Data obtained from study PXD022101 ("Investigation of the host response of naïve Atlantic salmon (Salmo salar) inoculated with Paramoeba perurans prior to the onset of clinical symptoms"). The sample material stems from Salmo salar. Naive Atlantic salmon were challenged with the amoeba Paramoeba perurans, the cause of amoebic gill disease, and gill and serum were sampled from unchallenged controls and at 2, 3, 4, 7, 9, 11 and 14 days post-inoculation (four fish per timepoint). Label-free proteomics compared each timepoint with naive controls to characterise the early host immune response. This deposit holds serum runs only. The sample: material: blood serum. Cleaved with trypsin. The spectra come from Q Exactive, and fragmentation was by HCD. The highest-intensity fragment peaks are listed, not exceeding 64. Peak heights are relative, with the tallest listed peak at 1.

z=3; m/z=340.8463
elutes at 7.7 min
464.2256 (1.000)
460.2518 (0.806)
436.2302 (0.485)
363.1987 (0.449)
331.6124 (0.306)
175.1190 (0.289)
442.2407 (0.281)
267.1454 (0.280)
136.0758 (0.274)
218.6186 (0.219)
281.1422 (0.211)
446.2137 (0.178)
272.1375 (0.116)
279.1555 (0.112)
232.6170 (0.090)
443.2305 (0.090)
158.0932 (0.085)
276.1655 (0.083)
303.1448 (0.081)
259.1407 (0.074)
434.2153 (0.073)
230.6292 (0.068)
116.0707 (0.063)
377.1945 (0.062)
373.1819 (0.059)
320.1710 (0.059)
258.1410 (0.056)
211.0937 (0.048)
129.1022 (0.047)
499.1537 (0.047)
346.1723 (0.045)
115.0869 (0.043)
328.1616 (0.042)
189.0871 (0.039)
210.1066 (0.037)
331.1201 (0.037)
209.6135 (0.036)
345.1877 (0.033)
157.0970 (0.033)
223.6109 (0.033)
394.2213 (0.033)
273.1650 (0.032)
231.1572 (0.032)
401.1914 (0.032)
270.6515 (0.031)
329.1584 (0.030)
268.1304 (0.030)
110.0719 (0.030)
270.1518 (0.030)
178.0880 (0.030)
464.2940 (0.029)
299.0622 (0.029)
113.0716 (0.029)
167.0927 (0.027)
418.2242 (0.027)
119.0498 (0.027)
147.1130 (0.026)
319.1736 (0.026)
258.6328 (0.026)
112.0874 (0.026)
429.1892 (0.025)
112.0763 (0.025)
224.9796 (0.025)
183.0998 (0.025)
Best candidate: YRGSPPSTR
Certainty: almost certain, 99%
Modified residues: none
Chemical formula: C43H69N15O14
Monoisotopic mass: 1019.5148 Da
Mass error: +2.2 ppm
Explained intensity: 71%
Bond coverage: 7 of 8
Source protein: Ribonuclease-like 3 (LOC106604501, A0A1S3RS25)
Precursor neutral mass: 1019.517 Da
Explained peaks: 175.12 (y1), 276.17 (y2), 363.20 (y3), 460.25 (y4), 230.63 (y4(2+)), 279.16 (y5(2+)), 320.17 (b2), 377.19 (b3), 464.23 (b4), 232.62 (b4(2+)), 281.14 (b5(2+)), 373.18 (b7(2+)), 158.09 (y1-NH3), 259.14 (y2-NH3), 345.19 (y3-H2O), 346.17 (y3-NH3), 442.24 (y4-H2O), 270.15 (y5-H2O(2+)), 303.14 (b2-NH3), 446.21 (b4-H2O), 223.61 (b4-H2O(2+)), 272.14 (b5-H2O(2+)), 436.23 (a4), 189.09 (internal-ST), 112.09 (immonium R-NH3), 136.08 (immonium Y)